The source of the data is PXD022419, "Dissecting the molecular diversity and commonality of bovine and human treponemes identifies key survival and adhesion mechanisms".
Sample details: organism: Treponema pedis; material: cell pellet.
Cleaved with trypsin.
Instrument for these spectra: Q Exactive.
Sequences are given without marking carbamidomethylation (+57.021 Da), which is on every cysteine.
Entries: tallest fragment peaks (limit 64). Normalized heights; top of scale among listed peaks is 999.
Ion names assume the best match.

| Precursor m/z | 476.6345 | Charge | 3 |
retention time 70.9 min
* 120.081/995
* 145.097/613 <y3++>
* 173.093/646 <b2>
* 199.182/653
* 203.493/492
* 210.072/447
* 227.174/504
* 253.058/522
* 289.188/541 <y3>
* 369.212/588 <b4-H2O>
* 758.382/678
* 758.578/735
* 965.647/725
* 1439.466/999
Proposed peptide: TALTILSNVLLAAK
Chance of being right: 0.60